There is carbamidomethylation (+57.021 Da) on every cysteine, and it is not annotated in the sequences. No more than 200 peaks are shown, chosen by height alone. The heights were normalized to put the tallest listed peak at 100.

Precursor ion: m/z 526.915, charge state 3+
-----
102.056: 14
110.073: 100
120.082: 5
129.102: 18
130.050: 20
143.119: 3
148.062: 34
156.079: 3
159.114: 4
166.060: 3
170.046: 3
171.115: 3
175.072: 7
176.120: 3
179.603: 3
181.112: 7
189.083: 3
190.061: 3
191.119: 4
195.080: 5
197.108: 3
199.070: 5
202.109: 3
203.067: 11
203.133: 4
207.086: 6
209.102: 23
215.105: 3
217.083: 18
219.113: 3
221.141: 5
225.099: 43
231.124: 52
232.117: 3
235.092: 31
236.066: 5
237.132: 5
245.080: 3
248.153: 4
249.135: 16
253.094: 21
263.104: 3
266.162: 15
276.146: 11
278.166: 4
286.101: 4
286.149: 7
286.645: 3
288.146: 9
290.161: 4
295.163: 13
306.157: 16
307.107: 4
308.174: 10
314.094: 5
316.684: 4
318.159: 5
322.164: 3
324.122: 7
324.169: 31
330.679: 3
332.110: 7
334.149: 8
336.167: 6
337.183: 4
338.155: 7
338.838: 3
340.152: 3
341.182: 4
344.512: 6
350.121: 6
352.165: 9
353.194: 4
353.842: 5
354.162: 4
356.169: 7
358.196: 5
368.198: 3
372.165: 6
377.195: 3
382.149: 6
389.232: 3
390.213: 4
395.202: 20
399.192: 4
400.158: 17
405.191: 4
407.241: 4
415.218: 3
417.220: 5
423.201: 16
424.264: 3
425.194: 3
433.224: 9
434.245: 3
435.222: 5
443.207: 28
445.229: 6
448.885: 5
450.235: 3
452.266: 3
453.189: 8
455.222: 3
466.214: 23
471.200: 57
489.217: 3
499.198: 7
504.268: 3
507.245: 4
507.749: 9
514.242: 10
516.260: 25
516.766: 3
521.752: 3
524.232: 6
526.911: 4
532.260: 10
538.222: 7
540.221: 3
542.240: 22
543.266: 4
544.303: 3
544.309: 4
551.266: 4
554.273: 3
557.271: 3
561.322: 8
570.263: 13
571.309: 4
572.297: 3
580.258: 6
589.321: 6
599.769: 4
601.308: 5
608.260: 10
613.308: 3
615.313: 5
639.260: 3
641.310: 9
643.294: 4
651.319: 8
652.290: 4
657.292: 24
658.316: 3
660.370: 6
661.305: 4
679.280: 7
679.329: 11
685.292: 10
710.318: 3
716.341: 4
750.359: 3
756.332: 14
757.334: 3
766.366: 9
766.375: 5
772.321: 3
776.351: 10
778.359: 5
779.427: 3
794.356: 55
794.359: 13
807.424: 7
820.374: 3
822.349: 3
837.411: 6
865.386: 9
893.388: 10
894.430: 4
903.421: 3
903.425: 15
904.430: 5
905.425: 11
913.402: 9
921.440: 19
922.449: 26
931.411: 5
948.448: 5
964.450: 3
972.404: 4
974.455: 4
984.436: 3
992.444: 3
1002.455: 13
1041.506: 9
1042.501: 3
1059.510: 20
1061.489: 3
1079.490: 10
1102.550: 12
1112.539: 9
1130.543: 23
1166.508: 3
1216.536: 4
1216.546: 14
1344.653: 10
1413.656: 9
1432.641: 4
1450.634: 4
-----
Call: KHSVHAFDHAVDSE, probability 0.99
Modified residues: none | Elemental formula: C68H99N21O23 | Theoretical neutral mass: 1577.7223 Da | Cleavages seen: 13 of 13 | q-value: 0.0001
Peak labels: 102.06 = imm(E), 110.07 = imm(H), 120.08 = imm(F), 130.05 = y1-H2O, 148.06 = y1, 217.08 = y2-H2O, 235.09 = y2, 248.15 = b2-H2O, 249.14 = b2-NH3, 266.16 = b2, 295.16 = b5 2+, 306.16 = int. HSV-H2O, 308.17 = int. VHA, 322.16 = b6-NH3 2+, 324.17 = int. HSV, 330.68 = b6 2+, 332.11 = y3-H2O, 336.17 = b3-NH3, 350.12 = y3, 353.19 = b3, 356.17 = int. HAF, 395.20 = int. SVHA, 423.20 = int. DHAV, 424.26 = a4, 434.25 = b4-H2O, 452.27 = b4, 471.20 = int. HAFD, 521.75 = b9-NH3 2+, 526.91 = parent 3+, 557.27 = b10-NH3 2+, 571.31 = b5-H2O, 572.30 = b5-NH3, 589.32 = b5, 615.31 = b11 2+, 657.29 = y6, 660.37 = b6, 716.34 = b13 2+, 772.32 = y7, 779.43 = a7, 807.42 = b7, 905.43 = b8-NH3, 922.45 = b8, 972.40 = y9-H2O, 1041.51 = b9-H2O, 1042.50 = b9-H2O 13C, 1059.51 = b9, 1102.55 = a10, 1112.54 = b10-H2O, 1130.54 = b10, 1344.65 = b12, 1413.66 = b13-H2O, 1432.64 = y13-H2O, 1450.63 = y13

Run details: Derived from Oryctolagus cuniculus. The study asks whether 18 generations of selection for daily weight gain in a paternal rabbit line changed semen traits, the seminal plasma and sperm proteome, and fertility, by comparing two groups re-derived from vitrified embryos. These runs form a spectral library: a pool of seminal plasma from both groups, split into gel slices and run in data-dependent mode to support later SWATH quantification. Pooled seminal plasma was resolved by 1D SDS-PAGE into 5 slices, in-gel trypsin digested, and analysed by nano-LC (C18, 30 min gradient) on a TripleTOF 5600 in data-dependent acquisition for a spectral library. The sample: strain: paternal line R; material: seminal plasma; extract: 1D SDS-PAGE gel slices, in-gel trypsin digest. Digestion enzyme: trypsin. Instrument: TripleTOF 5600.